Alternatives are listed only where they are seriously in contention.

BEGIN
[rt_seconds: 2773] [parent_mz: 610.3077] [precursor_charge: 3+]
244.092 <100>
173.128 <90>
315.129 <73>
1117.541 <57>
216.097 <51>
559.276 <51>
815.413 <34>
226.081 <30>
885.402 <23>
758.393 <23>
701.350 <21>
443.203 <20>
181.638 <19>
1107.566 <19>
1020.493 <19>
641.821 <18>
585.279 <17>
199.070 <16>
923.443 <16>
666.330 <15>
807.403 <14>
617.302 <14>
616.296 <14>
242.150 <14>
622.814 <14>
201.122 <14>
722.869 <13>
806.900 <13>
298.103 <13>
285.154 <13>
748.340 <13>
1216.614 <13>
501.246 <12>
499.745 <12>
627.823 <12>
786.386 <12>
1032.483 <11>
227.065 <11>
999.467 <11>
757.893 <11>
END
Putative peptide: NEALGLNPPHGLDMHIT
Estimated confidence: 90%
Modified residues: none; Calculated monoisotopic mass: 1827.8938 Da; Error: +4.1 ppm; Share of listed intensity explained: 55%; Bond coverage: 9 of 16; From protein: 30 kDa heat shock protein (HSP30, P25619); Location: 12-28; Protein's organism: Saccharomyces cerevisiae; Peptide ends: one end was not made by the enzyme
Interpreted peaks:
  501.25 y4
  786.39 y7
  923.44 y8
  1020.49 y9
  1117.54 y10
  559.28 y10++
  616.30 y11++
  701.35 y13++
  757.89 y14++
  244.09 b2
  315.13 b3
  226.08 b2-H2O
  227.07 b2-NH3
  298.10 b3-NH3
  216.10 a2
  242.15 internal-ALG
  285.15 internal-GLN
  617.30 internal-PPHGLD

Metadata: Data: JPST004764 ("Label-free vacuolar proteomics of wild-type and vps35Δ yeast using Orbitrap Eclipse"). Sample organism: Saccharomyces cerevisiae. Protease: trypsin. Run on Orbitrap Eclipse, fragmented with HCD.